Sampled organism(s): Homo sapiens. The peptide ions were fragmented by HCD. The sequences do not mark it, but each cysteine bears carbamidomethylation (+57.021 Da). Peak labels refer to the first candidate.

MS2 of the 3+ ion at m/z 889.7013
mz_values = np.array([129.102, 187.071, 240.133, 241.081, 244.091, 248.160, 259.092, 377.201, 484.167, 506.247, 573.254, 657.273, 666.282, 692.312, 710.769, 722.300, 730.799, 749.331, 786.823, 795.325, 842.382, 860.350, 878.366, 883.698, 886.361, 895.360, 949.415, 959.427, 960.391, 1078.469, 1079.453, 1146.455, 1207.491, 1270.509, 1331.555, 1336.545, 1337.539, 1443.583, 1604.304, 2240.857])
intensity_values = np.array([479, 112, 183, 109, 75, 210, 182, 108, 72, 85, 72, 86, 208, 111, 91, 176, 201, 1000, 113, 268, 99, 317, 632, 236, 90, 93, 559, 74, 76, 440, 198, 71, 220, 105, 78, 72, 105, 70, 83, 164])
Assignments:
y2 +TK: 248.16
y3 +E: 377.20
y4 +E: 506.25
y6 +GE: 692.31
y7 +G: 749.33
y8 +E: 878.37
y9 +A: 949.42
y10 +E: 1078.47
y11 +E: 1207.49
y12 +E: 1336.55
b5: 573.25
b8 +KEE: 959.43
b12: 1331.56
b12++: 666.28
b13++ +E: 730.80
b14++ +E: 795.33
b16++ +EA: 895.36
y1-H2O: 129.10
y8-H2O: 860.35
b2-H2O: 240.13
b12-H2O++: 657.27
b13-NH3: 1443.58
b13-NH3++: 722.30
b14-NH3++: 786.82
b16-H2O++: 886.36
prec-H2O+++: 883.70
internal-EG: 187.07
internal-EE-H2O: 241.08
internal-EGG: 244.09
internal-EE: 259.09
y12 iso1: 1337.54
Top hit: KEEEGKEEEGGEEEEAEGGEEETK
Match confidence: 99%
Competing matches: nothing close
Molecular formula: C105H163N27O54 | Bond coverage: 12 of 23 | Protein match: Neurofilament heavy polypeptide (NEFH, P12036) | Stretches of unproven order: K1-G5, K6-E8, E9-E12, G19-E20, T23-K24